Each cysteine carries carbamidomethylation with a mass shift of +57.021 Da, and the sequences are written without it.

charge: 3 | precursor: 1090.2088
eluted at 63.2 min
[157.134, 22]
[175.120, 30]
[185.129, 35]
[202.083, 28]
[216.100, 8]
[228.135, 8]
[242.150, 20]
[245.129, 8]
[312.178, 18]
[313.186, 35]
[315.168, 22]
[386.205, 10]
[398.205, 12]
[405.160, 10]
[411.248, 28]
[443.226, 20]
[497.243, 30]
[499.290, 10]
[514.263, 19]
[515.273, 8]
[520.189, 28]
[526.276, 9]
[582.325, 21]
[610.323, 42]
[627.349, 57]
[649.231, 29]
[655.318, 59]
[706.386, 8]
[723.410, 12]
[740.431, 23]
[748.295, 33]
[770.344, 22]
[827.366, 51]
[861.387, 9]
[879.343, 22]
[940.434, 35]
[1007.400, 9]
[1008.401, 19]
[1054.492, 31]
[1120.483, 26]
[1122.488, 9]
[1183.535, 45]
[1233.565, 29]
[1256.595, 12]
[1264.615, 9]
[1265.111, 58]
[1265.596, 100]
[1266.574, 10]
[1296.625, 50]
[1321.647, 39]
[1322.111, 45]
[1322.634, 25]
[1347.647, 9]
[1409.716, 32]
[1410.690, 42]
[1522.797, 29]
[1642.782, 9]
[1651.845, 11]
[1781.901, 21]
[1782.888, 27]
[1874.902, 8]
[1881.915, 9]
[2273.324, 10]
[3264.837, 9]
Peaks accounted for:
175.12 y1 +R
312.18 y2 +H
411.25 y3 +V
526.28 y4 +N[Deamidated]
655.32 y5 +E
770.34 y6 +N[Deamidated]
827.37 y7 +G
1054.49 y9 +NL
1183.54 y10 +E
1296.63 y11 +L
1409.72 y12 +L
1522.80 y13 +L
1781.90 y15 +MQ
1265.11 y21++
1321.65 y22++ +I
185.13 b2 +AL
313.19 b3 +Q
514.26 b5 +SN
627.35 b6 +I
740.43 b7 +I
1256.60 y21-NH3++
497.24 b5-NH3
610.32 b6-NH3
723.41 b7-NH3
157.13 a2
202.08 internal SN
216.10 internal QS
228.14 internal NI
242.15 internal LQ
245.13 internal PF
315.17 internal SNI
405.16 internal PFC
443.23 internal LQSN
520.19 internal PFCD
649.23 internal PFCDE
748.30 internal PFCDEV
Peptide call: ALQSNIIPFCDEVMQLLLENLGN[Deamidated]EN[Deamidated]VHR
Assignment confidence: high
Mods: deamidation on N23 and deamidation on N25; Elemental formula: C141H226N38O47S2; Calculated monoisotopic mass: 3267.5904 Da; Precursor error: +4.3 ppm; Bond coverage: 18 of 27; Protein: Importin subunit beta-1 (KPNB1, Q14974); Protein's organism: Homo sapiens

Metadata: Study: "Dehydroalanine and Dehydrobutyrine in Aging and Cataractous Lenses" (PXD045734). Sample species: Homo sapiens. Sample conditions: material: lens fiber cells; extract: urea-insoluble fraction; lens region: outer nucleus. Enzyme used for proteolysis: trypsin. Measured on Q Exactive (HCD).